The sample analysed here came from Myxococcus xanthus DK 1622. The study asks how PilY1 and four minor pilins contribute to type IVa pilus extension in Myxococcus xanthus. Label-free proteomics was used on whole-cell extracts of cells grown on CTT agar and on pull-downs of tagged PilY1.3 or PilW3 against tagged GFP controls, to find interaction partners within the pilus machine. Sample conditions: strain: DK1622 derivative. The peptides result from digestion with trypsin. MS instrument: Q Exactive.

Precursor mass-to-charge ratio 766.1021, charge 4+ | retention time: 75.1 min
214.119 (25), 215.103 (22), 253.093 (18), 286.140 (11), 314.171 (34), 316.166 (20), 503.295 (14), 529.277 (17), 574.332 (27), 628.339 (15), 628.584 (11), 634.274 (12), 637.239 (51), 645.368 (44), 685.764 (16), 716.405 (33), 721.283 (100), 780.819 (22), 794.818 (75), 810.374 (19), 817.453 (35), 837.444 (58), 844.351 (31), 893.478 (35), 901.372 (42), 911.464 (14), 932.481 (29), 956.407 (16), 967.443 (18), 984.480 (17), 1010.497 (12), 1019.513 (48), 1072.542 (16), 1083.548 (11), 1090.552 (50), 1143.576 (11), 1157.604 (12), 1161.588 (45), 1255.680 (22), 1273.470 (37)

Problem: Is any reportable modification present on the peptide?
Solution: Yep: carbamidomethylation on C5 and deamidation on N8.

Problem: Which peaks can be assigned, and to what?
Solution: y4 = 503.295; y5 +A = 574.332; y6 +A = 645.368; y7 +A = 716.405; y8 +T = 817.453; y9 +D = 932.481; y10 +S = 1019.513; y11 +A = 1090.552; y12 +A = 1161.588; b2 +DH = 253.093; b11 = 1273.470; b11^2 = 637.239; b12^2 +P = 685.764; b13^2 +A = 721.283; b14^2 +F = 794.818; b15^2 +V = 844.351; b16^2 +N = 901.372; b17^3 +V = 634.274; y6-NH3 = 628.339; y11-H2O = 1072.542; y12-H2O = 1143.576; internal-VN = 214.119; internal-FAP = 316.166; internal-PAFVN = 529.277

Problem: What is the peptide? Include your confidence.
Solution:
  DHGFC(+57.02)HAN(+0.98)DFAPAFVNVAASDTAAANTIR (85%)

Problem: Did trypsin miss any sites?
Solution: Zero missed sites.